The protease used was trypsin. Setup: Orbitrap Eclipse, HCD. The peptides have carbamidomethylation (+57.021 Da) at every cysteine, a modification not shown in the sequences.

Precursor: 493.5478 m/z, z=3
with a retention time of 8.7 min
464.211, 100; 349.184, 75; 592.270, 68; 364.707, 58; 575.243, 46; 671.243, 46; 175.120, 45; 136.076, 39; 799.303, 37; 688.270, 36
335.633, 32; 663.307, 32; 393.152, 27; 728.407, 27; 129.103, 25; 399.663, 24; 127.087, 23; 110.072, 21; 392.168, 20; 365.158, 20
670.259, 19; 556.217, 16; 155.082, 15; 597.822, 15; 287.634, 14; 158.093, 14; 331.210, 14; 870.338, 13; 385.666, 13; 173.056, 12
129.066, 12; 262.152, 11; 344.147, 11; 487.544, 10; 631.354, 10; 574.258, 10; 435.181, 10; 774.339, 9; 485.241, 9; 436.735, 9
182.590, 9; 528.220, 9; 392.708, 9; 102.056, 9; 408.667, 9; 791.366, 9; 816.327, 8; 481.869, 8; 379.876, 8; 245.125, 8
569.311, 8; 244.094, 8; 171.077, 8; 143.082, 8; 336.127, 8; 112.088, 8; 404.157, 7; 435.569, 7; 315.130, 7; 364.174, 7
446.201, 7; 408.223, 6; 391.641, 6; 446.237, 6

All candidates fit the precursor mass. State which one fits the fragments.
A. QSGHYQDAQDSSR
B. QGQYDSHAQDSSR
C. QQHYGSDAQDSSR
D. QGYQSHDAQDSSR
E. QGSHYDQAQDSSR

E - QGSHYDQAQDSSR.

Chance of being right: 99%
Labelled peaks: 175.12 = y1 | 262.15 = y2 | 349.18 = y3 | 464.21 = y4 | 592.27 = y5 | 663.31 = y6 | 791.37 = y7 | 688.27 = b6 | 816.33 = b7 | 408.67 = b7(2+) | 446.20 = y4-H2O | 574.26 = y5-H2O | 575.24 = y5-NH3 | 287.63 = y5-H2O(2+) | 774.34 = y7-NH3 | 392.17 = b4-H2O | 393.15 = b4-NH3 | 556.22 = b5-NH3 | 670.26 = b6-H2O | 671.24 = b6-NH3 | 335.63 = b6-H2O(2+) | 336.13 = b6-NH3(2+) | 799.30 = b7-NH3 | 399.66 = b7-H2O(2+) | 870.34 = b8-NH3 | 435.18 = b8-H2O(2+) | 158.09 = a2 | 245.13 = a3 | 487.54 = precursor-H2O(3+) | 244.09 = DQ internal | 315.13 = DQA internal | 110.07 = imm(H) | 112.09 = imm(R-NH3) | 136.08 = imm(Y)